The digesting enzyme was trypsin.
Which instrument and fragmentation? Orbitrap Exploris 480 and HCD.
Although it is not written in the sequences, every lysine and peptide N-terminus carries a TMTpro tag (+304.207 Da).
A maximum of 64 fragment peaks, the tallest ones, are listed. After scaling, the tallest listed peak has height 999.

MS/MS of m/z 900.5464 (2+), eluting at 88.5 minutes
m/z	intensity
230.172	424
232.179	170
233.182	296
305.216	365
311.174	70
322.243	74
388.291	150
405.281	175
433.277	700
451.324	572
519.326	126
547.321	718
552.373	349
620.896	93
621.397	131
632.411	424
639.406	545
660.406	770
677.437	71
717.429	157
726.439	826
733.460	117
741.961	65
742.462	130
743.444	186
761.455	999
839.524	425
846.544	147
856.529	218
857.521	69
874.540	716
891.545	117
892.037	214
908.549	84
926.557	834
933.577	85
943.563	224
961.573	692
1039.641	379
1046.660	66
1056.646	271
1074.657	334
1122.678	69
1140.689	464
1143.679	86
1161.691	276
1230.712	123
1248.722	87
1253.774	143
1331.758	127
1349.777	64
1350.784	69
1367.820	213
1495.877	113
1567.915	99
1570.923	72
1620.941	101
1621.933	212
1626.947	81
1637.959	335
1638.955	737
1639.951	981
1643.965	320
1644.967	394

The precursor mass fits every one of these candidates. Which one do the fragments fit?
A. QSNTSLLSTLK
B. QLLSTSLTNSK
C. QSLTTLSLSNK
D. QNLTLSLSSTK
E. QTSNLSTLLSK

Answer: D
Match counts for b and y ions: 4 for A, 4 for B, 4 for C, 20 for D and 4 for E.

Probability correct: 99%
Peak identities:
ion	m/z
b4	761.455
y6	926.557
y4	726.439
b3	660.406
b2	547.321
b5	874.540
b1	433.277
b6	961.573
y1	451.324
y3	639.406
y8	1140.689
y5	839.524
a3	632.411
y7	1039.641
tag ion	305.216
y2	552.373
b7	1074.657
b8	1161.691
b7-18	1056.646
b6-18	943.563
b5-18	856.529
p-17^2+	892.037
y10	1367.820
b4-18	743.444
a1	405.281
a5	846.544
y9	1253.774
y3-18	621.397
b10-18	1331.758
a2	519.326
b9-18	1230.712
a4	733.460
p-18^2+	891.545
b9	1248.722
b8-18	1143.679
a6	933.577
y6-18	908.549
b5-17	857.521
y8-18	1122.678
y10-17	1350.784
a7	1046.660
b10	1349.777